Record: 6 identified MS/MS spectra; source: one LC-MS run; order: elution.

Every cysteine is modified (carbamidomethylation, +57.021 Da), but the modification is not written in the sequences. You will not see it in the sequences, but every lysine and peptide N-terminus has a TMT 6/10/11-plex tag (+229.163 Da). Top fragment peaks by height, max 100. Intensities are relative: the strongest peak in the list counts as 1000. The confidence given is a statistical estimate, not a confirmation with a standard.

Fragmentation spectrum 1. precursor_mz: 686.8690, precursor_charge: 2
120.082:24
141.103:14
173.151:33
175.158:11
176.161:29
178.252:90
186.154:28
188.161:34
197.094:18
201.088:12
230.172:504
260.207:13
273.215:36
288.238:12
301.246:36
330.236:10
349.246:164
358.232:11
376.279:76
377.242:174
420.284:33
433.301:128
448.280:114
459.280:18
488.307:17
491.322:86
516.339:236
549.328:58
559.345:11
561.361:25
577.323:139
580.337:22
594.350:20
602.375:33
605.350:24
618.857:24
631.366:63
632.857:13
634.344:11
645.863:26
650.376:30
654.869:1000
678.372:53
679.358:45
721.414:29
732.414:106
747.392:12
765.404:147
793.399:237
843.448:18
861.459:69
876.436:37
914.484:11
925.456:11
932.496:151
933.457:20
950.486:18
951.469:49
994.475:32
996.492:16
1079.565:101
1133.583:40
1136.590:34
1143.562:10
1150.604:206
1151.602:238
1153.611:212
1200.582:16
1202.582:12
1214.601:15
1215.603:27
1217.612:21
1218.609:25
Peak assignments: [(376.279, "y1"), (433.301, "y2"), (580.337, "y3"), (925.456, "y6"), (996.492, "y7"), (377.242, "b1"), (448.280, "b2"), (577.323, "b3"), (678.372, "b4"), (793.399, "b5"), (516.339, "y3-CH4SO"), (631.366, "y4-CH4SO"), (732.414, "y5-CH4SO"), (861.459, "y6-CH4SO"), (932.496, "y7-CH4SO"), (876.436, "b6-CH4SO"), (933.457, "b7-CH4SO"), (349.246, "a1"), (420.284, "a2"), (549.328, "a3"), (650.376, "a4"), (765.404, "a5"), (654.869, "parent-CH4SO(2+)"), (120.082, "immonium F"), (230.172, "whole tag")]
Best hit: FAETDM[+15.9949]GK
Confidence in the match: very strong

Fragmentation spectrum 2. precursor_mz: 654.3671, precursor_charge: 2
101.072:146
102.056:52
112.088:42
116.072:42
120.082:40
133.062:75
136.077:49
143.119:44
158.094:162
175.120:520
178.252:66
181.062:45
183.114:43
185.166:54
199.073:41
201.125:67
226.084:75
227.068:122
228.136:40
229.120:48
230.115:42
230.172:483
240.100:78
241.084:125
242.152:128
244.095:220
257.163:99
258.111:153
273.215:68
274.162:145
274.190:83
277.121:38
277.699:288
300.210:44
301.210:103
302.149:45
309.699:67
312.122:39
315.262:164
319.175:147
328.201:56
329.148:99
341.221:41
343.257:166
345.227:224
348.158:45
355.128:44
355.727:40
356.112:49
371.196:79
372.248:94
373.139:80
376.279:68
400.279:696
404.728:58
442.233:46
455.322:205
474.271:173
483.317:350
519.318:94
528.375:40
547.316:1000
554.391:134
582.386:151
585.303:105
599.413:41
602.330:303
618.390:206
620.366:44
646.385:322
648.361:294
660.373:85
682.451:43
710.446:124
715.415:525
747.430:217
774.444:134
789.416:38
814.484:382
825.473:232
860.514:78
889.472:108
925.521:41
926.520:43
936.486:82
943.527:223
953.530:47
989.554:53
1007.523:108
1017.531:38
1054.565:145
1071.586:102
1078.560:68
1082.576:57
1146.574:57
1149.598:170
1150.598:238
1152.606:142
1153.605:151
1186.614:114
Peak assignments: [(175.120, "y1"), (319.175, "y3"), (660.373, "y6"), (789.416, "y7"), (936.486, "y8"), (1007.523, "y9"), (301.210, "b1"), (372.248, "b2"), (519.318, "b3"), (648.361, "b4"), (747.430, "b5"), (860.514, "b6"), (989.554, "b7"), (158.094, "y1-NH3"), (302.149, "y3-NH3"), (273.215, "a1"), (620.366, "a4"), (102.056, "immonium E"), (112.088, "immonium R-NH3"), (120.082, "immonium F"), (230.172, "whole tag")]
Best hit: AAFEVLESGR
Confidence in the match: very strong
Further peaks fit a co-eluting peptide: IGM[+15.9949]VQDQEVLQEAVR (3+), giving y2 274.190, y3 345.227, b2 400.279, y4 474.271, b3 547.316, y5 602.330, b4 646.385, y6 715.415, b5 774.444, y7 814.484, b6 889.472, y8 943.527, b7 1017.531, y9 1071.586, b8 1146.574, y10 1186.614

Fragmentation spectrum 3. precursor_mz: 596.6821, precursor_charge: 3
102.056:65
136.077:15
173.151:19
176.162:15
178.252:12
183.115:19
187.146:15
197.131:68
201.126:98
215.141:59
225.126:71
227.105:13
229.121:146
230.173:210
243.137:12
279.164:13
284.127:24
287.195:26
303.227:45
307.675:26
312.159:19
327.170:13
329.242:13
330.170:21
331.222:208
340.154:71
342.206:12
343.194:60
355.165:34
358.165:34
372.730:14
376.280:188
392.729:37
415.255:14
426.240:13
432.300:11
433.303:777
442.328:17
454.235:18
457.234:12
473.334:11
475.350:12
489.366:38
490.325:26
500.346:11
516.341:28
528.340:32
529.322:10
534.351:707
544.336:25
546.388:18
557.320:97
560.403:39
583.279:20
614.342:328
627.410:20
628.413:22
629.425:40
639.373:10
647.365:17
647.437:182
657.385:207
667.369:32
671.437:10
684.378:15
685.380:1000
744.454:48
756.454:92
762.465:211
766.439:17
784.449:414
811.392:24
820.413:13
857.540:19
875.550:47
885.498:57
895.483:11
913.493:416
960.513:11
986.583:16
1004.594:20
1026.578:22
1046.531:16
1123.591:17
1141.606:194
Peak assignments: [(376.280, "y1"), (433.303, "y2"), (534.351, "y3"), (647.437, "y4"), (762.465, "y5"), (875.550, "y6"), (1004.594, "y7"), (331.222, "b1"), (557.320, "b3"), (614.342, "b4"), (685.380, "b5"), (784.449, "b6"), (913.493, "b7"), (1026.578, "b8"), (1141.606, "b9"), (516.341, "y3-H2O"), (629.425, "y4-H2O"), (744.454, "y5-H2O"), (372.730, "y5-H2O(2+)"), (857.540, "y6-H2O"), (986.583, "y7-H2O"), (667.369, "b5-H2O"), (766.439, "b6-H2O"), (895.483, "b7-H2O"), (1123.591, "b9-H2O"), (303.227, "a1"), (529.322, "a3"), (657.385, "a5"), (756.454, "a6"), (885.498, "a7"), (187.146, "int(LT-CO)"), (197.131, "int(LT-H2O)"), (201.126, "int(VE-CO)"), (215.141, "int(LT)"), (225.126, "int(EL-H2O)"), (227.105, "int(PE)"), (229.121, "int(VE)"), (243.137, "int(EL)"), (284.127, "int(PEG)"), (312.159, "int(DLT-H2O)"), (330.170, "int(DLT)"), (340.154, "int(ELD-H2O)"), (342.206, "int(VEL)"), (355.165, "int(PEGA)"), (358.165, "int(ELD)"), (454.235, "int(PEGAV)"), (457.234, "int(VELD)"), (583.279, "int(PEGAVE)"), (102.056, "immonium E"), (230.173, "whole tag")]
Best hit: TPEGAVELDLTGK
Confidence in the match: very strong

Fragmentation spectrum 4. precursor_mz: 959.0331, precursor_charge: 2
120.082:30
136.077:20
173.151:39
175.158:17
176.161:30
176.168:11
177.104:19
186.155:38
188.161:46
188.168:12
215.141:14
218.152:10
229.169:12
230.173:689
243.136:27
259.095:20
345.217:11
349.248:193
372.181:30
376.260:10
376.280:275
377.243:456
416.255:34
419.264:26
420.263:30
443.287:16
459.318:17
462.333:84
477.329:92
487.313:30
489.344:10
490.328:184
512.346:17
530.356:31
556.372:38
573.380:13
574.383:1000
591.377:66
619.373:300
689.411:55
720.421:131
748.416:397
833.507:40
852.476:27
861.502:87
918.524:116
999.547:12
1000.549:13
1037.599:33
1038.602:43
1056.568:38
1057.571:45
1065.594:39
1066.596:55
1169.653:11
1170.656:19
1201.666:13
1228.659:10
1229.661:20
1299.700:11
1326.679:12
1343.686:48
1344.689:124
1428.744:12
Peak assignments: [(376.280, "y1"), (477.329, "y2"), (574.383, "y3"), (689.411, "y4"), (852.476, "y5"), (999.547, "y6"), (1056.568, "y7"), (1169.653, "y8"), (377.243, "b1"), (490.328, "b2"), (619.373, "b3"), (748.416, "b4"), (861.502, "b5"), (918.524, "b6"), (1065.594, "b7"), (1228.659, "b8"), (1343.686, "b9"), (459.318, "y2-H2O"), (556.372, "y3-H2O"), (349.248, "a1"), (462.333, "a2"), (591.377, "a3"), (720.421, "a4"), (833.507, "a5"), (1037.599, "a7"), (215.141, "int(IE-CO)"), (243.136, "int(IE)"), (259.095, "int(EE)"), (372.181, "int(IEE)"), (120.082, "immonium F"), (136.077, "immonium Y"), (230.173, "whole tag"), (1000.549, "y6 isotope"), (1057.571, "y7 isotope")]
Best hit: FIEEIGFYDPTK
Confidence in the match: very strong

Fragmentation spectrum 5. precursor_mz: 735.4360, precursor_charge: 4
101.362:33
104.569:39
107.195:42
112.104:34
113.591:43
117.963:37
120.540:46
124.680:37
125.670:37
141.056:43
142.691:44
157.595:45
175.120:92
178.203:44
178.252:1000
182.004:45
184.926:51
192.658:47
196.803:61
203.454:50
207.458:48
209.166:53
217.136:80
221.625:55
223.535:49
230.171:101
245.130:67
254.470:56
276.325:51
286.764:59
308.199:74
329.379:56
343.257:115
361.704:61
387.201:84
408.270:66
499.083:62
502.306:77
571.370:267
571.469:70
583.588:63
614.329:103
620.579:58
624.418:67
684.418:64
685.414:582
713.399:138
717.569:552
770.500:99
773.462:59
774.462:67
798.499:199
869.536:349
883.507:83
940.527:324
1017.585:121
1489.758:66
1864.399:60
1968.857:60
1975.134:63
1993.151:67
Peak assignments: [(175.120, "y1"), (387.201, "y3"), (614.329, "y5"), (713.399, "y6"), (883.507, "y8"), (940.527, "y9"), (343.257, "b1"), (571.370, "b3"), (685.414, "b4"), (798.499, "b5"), (869.536, "b6"), (770.500, "a5"), (308.199, "int(PPL)"), (502.306, "int(PPPPL)"), (230.171, "whole tag")]
Best hit: ILDNIAPPPPLVTAPFIGGIVNLPDR
Confidence in the match: strong

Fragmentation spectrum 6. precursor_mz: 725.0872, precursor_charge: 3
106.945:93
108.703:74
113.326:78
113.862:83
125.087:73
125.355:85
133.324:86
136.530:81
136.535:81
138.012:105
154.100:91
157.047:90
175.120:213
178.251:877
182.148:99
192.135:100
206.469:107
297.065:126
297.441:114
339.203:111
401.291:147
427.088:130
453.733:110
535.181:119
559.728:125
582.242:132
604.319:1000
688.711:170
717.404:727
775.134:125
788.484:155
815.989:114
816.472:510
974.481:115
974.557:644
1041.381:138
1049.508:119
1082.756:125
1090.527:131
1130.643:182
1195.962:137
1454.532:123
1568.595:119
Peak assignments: [(175.120, "y1"), (401.291, "y3"), (974.557, "y8"), (1130.643, "y10"), (604.319, "b4"), (717.404, "b5"), (816.472, "b6")]
Best hit: SATDLVLNGVTTIEELLR
Confidence in the match: strong

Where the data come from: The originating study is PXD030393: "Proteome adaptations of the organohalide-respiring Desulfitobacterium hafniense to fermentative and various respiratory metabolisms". The sample material stems from Desulfitobacterium hafniense DCB-2. The protein sample was treated with trypsin for digestion. Mass spectrometer Orbitrap Fusion Lumos, fragmentation HCD.